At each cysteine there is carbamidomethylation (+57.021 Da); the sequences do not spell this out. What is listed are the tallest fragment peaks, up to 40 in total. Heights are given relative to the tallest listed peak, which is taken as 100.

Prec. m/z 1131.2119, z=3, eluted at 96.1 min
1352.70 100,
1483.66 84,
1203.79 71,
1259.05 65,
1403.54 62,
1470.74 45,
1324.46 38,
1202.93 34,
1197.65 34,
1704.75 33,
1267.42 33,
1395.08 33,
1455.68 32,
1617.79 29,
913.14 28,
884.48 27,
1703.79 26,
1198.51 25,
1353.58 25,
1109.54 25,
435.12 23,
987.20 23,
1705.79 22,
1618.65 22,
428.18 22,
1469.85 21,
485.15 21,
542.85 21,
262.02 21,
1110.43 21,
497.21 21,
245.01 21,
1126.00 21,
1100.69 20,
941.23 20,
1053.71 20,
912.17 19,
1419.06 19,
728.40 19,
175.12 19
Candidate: LADQCTGLQ(deam)GFLVFHSFGGGTGSGFTSLLMER
Conf.: speculative
Alternative assignments: LADQCTGLQGFLVFHSFGGGTGSGFTSLLMER via the M+1 peak (speculative)
Peak assignments for the leading candidate:
1352.70 100 ?,
1483.66 84 ?,
1203.79 71 ?,
1259.05 65 ?,
1403.54 62 ?,
1470.74 45 ?,
1324.46 38 ?,
1202.93 34 y23²⁺,
1197.65 34 y11,
1704.75 33 y17 M+1,
1267.42 33 y24²⁺,
1395.08 33 ?,
1455.68 32 ?,
1617.79 29 ?,
913.14 28 ?,
884.48 27 ?,
1703.79 26 y17,
1198.51 25 ?,
1353.58 25 ?,
1109.54 25 ?,
435.12 23 y3,
987.20 23 ?,
1705.79 22 ?,
1618.65 22 ?,
428.18 22 b4,
1469.85 21 y15,
485.15 21 ?,
542.85 21 ?,
262.02 21 ?,
1110.43 21 ?,
497.21 21 ?,
245.01 21 ?,
1126.00 21 ?,
1100.69 20 y21²⁺,
941.23 20 ?,
1053.71 20 y9,
912.17 19 y18-H2O²⁺,
1419.06 19 ?,
728.40 19 ?,
175.12 19 y1

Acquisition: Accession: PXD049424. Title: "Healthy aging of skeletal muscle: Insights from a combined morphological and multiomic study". Organism of origin: Homo sapiens. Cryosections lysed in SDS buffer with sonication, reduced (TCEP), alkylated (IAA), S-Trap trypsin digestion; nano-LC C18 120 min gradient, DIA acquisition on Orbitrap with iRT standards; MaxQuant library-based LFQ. Conditions of this sample: material: skeletal muscle biopsy; clinical group: healthy (no neuromuscular disorder); extract: whole tissue protein lysate, tryptic digest. Proteins were subjected to digestion with trypsin. Note that the data were acquired on Orbitrap Fusion Lumos with HCD fragmentation. MS2 resolution: low (0.5 m/z tolerance).